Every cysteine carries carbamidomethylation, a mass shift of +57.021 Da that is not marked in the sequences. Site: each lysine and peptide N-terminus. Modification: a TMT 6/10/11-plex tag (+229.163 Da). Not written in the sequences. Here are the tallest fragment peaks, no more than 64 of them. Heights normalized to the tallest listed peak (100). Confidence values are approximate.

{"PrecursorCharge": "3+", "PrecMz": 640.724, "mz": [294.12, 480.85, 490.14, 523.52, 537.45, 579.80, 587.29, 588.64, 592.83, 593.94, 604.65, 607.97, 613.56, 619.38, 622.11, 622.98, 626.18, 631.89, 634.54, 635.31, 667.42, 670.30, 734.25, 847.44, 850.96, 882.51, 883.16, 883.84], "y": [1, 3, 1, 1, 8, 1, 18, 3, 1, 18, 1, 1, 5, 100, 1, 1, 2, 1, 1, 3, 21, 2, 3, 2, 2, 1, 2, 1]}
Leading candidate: KGQSTLLM(+15.99)PNK (prob. 99%)
Molecular formula: C76[13C]12H153N18[15N]3O23S; Calculated monoisotopic mass: 1919.1483 Da; Protein: Eukaryotic peptide chain release factor GTP-binding subunit (SUP35, P05453); Observed mass: 1919.150 Da
Matched peaks: y4 (734.25) | b6++ (537.45) | b7++ (593.94) | y3 or b1 (587.29) | y10++ or b8++ (667.42)

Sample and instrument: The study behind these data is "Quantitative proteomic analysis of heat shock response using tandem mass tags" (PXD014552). The origin of the sample is Saccharomyces cerevisiae. Yeast proteome changes during the heat shock response were quantified with TMT 2-plex labelling to assess the precision of peptide-level quantitation using multinotch MS3. Each labelled mix combines two conditions, was fractionated by basic-pH reversed-phase chromatography, and was analysed as a series of fractions; three such experiments were run. Sample conditions: run type: fraction series; method: TMT 2-plex, multinotch SPS-MS3, Orbitrap Fusion; fraction: fraction 6. Fragment masses are of low resolution, good to about 0.5 m/z.